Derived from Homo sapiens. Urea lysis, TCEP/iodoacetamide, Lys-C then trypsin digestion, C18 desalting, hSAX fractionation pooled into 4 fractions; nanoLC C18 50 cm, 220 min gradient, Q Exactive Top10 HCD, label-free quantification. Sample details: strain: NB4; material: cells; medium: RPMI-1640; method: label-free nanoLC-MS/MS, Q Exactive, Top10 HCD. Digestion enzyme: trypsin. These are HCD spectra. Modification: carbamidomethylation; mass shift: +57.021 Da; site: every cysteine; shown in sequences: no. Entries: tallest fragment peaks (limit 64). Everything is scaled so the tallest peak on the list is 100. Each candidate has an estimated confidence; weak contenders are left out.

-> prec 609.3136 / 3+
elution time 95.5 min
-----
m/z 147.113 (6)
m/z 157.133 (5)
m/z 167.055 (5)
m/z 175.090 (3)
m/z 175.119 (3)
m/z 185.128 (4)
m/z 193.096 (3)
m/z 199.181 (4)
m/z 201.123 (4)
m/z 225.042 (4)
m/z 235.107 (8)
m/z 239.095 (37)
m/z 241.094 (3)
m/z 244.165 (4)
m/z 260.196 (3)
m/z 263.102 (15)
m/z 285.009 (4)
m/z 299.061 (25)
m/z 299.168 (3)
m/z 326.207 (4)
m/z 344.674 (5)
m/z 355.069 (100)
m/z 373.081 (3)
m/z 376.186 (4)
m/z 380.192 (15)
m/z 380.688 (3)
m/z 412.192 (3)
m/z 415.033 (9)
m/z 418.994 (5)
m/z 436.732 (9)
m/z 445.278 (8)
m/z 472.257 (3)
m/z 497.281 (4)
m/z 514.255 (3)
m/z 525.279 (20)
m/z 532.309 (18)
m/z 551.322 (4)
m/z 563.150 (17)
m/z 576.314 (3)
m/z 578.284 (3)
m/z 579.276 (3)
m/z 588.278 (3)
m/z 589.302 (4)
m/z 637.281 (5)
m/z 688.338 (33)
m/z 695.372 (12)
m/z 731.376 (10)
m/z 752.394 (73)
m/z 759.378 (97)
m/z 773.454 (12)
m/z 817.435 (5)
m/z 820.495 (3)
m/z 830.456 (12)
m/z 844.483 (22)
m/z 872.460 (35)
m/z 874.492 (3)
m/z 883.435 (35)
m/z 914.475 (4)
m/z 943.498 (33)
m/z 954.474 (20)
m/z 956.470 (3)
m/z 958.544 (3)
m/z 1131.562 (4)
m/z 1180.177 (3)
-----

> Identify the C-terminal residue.
K, that is, lysine.

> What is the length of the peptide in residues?
16 amino acid residues.

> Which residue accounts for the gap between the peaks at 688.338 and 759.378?
With a residue mass of 71.037, alanine (A) matches the gap of 71.040.

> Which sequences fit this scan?
[Carbamyl]-RPDLYALAMGYSGQLK, 99%

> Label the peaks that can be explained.
b6 759.378
y7 752.394
y8 883.435
b7 872.460
b8 943.498
b5 688.338
y9 954.474
b4 525.279
y5 532.309
b6 2+ 380.192
y6 695.372
b7 2+ 436.732
int(YA) 235.107
y4 445.278
y1 147.113
b5 2+ 344.674
int(AL-CO) 157.133
a4 497.281
b10 1131.562
int(AL) 185.128
b3 412.192
b8 2+ 472.257
y2 260.196

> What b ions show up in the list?
b3, b4, b5, b6, b7, b8 and b10.

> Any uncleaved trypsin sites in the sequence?
None were missed.